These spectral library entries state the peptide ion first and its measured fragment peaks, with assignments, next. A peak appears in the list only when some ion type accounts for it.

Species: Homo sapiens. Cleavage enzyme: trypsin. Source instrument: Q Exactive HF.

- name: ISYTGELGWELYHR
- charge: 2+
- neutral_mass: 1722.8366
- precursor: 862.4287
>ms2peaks
136.076 (I=100) = Imm-Y
175.118 (I=50) = y1
475.243 (I=14) = y3
537.275 (I=14) = y8++
588.327 (I=18) = y4
717.370 (I=22) = y5
903.443 (I=22) = y6
960.461 (I=83) = y7
1073.547 (I=26) = y8
1259.606 (I=59) = y10
1360.645 (I=26) = y11
$$$$
Probability correct: 0.99

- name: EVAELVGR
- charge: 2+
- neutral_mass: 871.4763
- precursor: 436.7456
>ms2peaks
102.055 (I=20) = a1
112.087 (I=15) = Imm-R-NH3
158.092 (I=18) = y1-NH3
175.119 (I=100) = y1
201.123 (I=86) = a2
211.108 (I=11) = b2-H2O
229.118 (I=16) = b2
232.141 (I=17) = y2
300.152 (I=12) = b3
331.205 (I=25) = y3
444.291 (I=79) = y4
573.334 (I=37) = y5
644.367 (I=87) = y6
$$$$
Probability correct: 0.99